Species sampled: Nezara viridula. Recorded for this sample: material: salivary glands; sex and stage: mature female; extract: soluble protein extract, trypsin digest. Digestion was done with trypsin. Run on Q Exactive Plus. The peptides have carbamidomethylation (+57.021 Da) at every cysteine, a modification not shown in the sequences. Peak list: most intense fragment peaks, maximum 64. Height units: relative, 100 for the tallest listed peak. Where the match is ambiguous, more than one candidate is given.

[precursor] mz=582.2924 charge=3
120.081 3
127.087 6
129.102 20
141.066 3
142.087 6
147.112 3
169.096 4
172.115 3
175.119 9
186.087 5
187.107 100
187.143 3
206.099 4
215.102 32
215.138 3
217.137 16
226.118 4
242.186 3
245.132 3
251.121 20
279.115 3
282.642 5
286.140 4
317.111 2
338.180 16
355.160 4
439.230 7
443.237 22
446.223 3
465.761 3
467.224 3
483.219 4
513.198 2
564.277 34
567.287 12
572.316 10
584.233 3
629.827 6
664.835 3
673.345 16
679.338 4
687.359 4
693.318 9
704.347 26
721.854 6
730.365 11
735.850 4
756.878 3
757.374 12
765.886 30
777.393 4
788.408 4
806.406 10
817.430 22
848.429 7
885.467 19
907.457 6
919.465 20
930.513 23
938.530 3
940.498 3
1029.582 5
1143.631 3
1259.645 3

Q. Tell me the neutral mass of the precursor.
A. 1743.855 Da = 3 × (m/z − 1.00728).

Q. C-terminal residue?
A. Arginine (R)

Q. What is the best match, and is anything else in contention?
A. DVANSDNVLLHQYTR
Confidence in the match: 99%
Alternative assignments: none in contention

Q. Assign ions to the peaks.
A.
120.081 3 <?>
127.087 6 <?>
129.102 20 <?>
141.066 3 <?>
142.087 6 <?>
147.112 3 <?>
169.096 4 <?>
172.115 3 <?>
175.119 9 <y1+>
186.087 5 <int AN>
187.107 100 <a2+>
187.143 3 <?>
206.099 4 <?>
215.102 32 <b2+>
215.138 3 <?>
217.137 16 <?>
226.118 4 <?>
242.186 3 <?>
245.132 3 <?>
251.121 20 <?>
279.115 3 <?>
282.642 5 <?>
286.140 4 <b3+>
317.111 2 <int NSD>
338.180 16 <?>
355.160 4 <?>
439.230 7 <y3+>
443.237 22 <?>
446.223 3 <?>
465.761 3 <y7++>
467.224 3 <?>
483.219 4 <?>
513.198 2 <?>
564.277 34 <?>
567.287 12 <y4+>
572.316 10 <y9++>
584.233 3 <b6-H2O+>
629.827 6 <y10++>
664.835 3 <y11-NH3++>
673.345 16 <y11++>
679.338 4 <?>
687.359 4 <?>
693.318 9 <?>
704.347 26 <y5+>
721.854 6 <y12-NH3++>
730.365 11 <y12++>
735.850 4 <?>
756.878 3 <y13-H2O++>
757.374 12 <y13-NH3++>
765.886 30 <y13++>
777.393 4 <?>
788.408 4 <?>
806.406 10 <?>
817.430 22 <y6+>
848.429 7 <?>
885.467 19 <?>
907.457 6 <?>
919.465 20 <?>
930.513 23 <y7+>
938.530 3 <?>
940.498 3 <?>
1029.582 5 <y8+>
1143.631 3 <y9+>
1259.645 3 <?>

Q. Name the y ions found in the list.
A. y1, y3, y4, y5, y6, y7, y8, y9, y10, y11, y12 and y13.

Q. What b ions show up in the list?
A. b2 and b3.

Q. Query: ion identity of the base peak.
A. mz=187.107; ion=a2+; description=the first 2 residues (DV), charge 1+, minus CO